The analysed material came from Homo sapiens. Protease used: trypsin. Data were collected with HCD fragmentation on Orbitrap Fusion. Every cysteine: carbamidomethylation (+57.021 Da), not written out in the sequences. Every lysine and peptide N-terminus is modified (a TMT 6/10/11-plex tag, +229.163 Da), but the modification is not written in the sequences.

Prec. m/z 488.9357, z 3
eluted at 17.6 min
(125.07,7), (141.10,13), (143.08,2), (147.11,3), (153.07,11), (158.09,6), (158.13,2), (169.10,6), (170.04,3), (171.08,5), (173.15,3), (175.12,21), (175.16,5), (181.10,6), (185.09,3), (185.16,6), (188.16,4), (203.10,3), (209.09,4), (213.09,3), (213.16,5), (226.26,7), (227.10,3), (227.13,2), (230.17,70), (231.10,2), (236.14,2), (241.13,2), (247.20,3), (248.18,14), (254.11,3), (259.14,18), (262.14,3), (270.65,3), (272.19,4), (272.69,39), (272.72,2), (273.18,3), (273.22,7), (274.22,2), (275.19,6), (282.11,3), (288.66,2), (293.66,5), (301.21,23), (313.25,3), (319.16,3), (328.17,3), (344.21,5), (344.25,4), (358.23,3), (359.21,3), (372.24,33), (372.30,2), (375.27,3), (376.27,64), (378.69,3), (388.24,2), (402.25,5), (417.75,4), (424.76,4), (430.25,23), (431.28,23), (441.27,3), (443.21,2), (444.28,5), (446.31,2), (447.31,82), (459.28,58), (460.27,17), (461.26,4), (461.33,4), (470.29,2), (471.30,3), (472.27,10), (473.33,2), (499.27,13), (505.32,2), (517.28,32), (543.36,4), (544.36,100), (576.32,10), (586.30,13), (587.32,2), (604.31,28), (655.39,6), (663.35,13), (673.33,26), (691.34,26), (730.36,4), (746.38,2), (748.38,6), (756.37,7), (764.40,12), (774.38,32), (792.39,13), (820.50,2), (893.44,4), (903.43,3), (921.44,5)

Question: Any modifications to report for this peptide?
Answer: Nope.

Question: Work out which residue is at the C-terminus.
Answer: K, lysine.

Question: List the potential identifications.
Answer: AESSSTEPAK (prob. 99%)

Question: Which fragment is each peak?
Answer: internal PA-CO = 141.10, internal PA = 169.10, internal EP-H2O = 209.09, internal EP = 227.10, tag ion = 230.17, y3++ = 272.69, b1 = 301.21, y1 = 376.27, a2 = 402.25, b2 = 430.25, y2 = 447.31, b3-H2O = 499.27, b3 = 517.28, y3 = 544.36, a4 = 576.32, b4-H2O = 586.30, b4 = 604.31, y4-H2O = 655.39, a5 = 663.35, b5-H2O = 673.33, b5 = 691.34, a6 = 764.40, b6-H2O = 774.38, b6 = 792.39, a7 = 893.44, b7-H2O = 903.43, b7 = 921.44

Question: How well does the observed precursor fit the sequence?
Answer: The m/z calculates to 488.9364, so the error is -1.4 ppm.

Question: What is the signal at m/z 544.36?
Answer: At m/z 544.36: y3, corresponding to the last 3 residues (PAK), charge 1+.

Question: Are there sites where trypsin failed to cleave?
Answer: None present.

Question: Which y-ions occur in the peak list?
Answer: y1, y2 and y3.